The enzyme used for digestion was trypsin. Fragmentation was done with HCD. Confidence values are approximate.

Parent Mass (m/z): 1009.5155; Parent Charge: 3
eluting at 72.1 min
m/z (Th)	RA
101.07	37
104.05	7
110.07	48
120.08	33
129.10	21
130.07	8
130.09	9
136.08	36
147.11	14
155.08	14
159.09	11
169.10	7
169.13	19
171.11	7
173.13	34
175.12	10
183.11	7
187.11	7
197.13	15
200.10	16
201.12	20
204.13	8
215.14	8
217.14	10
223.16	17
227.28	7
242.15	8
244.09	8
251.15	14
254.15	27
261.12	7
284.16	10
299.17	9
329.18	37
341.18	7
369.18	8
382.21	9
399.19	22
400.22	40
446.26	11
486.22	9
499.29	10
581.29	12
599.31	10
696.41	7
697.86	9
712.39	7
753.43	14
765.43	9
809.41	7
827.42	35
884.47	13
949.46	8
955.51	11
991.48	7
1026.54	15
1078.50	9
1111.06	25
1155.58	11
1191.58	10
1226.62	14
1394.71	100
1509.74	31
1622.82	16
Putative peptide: SLQAVSGYPVSDSLLDPAAEAAMGHIELGK
Confidence: firm, 99%
Close rivals: n/a
Mods: none
Formula: C132H212N34O45S
Precursor mass error: +5.9 ppm
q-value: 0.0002
Measured neutral mass: 3025.525 Da
Termini: one end was not made by the enzyme
Residues the ladder does not order: S1-L2, S6-Y8, P9-L14, P17-A18, H25-I26, E27-L28
Annotated peaks: 101.07 Imm-Q | 104.05 Imm-M | 110.07 Imm-H | 129.10 y1-18 | 130.09 y1-17 | 136.08 Imm-Y | 147.11 y1 | 169.10 internal PA | 169.13 internal PV-28 | 171.11 internal AV | 173.13 a2 | 183.11 b2-18 | 187.11 y2-17 | 197.13 internal PV | 200.10 internal QA | 201.12 b2 | 204.13 y2 | 223.16 internal HI-28 | 242.15 internal LQ | 251.15 internal HI | 261.12 internal YP | 284.16 internal PVS | 299.17 internal QAV | 329.18 b3 | 369.18 internal PAAE | 382.21 b4-18 | 399.19 internal PVSD | 400.22 b4 | 446.26 y4 | 486.22 internal PVSDS | 499.29 b5 | 599.31 internal PVSDSL | 696.41 y6 | 697.86 y14(2+) | 753.43 y7 | 884.47 y8 | 955.51 y9 | 1026.54 y10 | 1111.06 y22(2+) | 1155.58 y11 | 1226.62 y12 | 1394.71 y14 | 1509.74 y15 | 1622.82 y16